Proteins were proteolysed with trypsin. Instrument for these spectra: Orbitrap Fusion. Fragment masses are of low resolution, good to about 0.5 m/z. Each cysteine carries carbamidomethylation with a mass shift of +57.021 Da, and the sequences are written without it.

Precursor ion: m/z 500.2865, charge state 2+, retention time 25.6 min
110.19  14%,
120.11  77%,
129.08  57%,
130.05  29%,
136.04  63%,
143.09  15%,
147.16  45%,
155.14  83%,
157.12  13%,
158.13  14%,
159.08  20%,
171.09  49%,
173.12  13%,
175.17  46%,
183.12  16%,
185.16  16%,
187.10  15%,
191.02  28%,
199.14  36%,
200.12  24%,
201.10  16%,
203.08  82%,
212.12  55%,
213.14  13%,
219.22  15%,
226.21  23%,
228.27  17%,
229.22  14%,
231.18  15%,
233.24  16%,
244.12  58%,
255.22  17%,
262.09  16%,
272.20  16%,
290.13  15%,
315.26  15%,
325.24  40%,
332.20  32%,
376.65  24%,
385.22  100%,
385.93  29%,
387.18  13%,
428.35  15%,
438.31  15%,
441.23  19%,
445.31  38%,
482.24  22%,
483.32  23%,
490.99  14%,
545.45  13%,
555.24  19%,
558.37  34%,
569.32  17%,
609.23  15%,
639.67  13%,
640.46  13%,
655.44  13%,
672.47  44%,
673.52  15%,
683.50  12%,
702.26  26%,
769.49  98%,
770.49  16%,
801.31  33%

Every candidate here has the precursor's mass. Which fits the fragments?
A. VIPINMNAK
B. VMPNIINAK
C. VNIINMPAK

Choice B, VMPNIINAK. Compare the matched b and y ions: 3 for A, 9 for B and 3 for C.

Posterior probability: 99%
Assignments: y1-H2O 129.08, y1 147.16, a2 203.08, b2 231.18, y3 332.20, y7++ 385.22, y4 445.31, b5 555.24, y5 558.37, y6-NH3 655.44, y6 672.47, y6 isotope 673.52, y7 769.49, y7 isotope 770.49